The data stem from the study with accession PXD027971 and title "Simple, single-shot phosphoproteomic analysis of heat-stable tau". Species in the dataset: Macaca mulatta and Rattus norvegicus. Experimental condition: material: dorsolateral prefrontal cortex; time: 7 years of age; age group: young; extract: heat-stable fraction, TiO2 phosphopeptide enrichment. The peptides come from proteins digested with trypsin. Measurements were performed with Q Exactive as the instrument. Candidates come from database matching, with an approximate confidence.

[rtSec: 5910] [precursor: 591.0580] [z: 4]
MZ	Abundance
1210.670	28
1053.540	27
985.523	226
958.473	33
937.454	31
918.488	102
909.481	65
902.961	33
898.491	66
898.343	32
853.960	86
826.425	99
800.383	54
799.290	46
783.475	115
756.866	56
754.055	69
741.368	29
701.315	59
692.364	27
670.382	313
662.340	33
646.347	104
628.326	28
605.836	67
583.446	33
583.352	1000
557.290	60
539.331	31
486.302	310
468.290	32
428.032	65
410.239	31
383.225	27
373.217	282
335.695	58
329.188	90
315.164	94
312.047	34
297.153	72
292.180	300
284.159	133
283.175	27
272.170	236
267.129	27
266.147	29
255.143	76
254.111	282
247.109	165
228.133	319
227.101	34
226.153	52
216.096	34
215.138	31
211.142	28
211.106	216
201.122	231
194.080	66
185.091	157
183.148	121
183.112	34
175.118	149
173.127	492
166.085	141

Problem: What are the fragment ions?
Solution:
internal SL-CO 173.13
y_1 175.12
internal SL-H2O 183.11
internal PL-CO 183.15
internal SP 185.09
internal SL 201.12
b_2-NH3 211.11
internal PL 211.14
internal LT 215.14
internal QS 216.10
internal PK 226.15
b_2 228.13
y_2-NH3 255.14
y_2 272.17
y_5-H2O++ 283.18
y_5++ 292.18
b_3-H2O 297.15
b_3 315.16
y_6++ 335.70
y_3 373.22
b_4-H2O 410.24
y_4-H2O 468.29
y_4 486.30
b_5 557.29
y_5 583.35
y_11++ 605.84
internal PKSDIS 628.33
y_6 670.38
y_8 898.49
y_16++ 902.96
y_17-H3PO4++ 918.49
y_17-H2O++ 958.47
y_9 985.52
y_11 1210.67

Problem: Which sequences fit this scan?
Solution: VQSLEGEKLS[Phospho]PKSDISPLTPR [very high]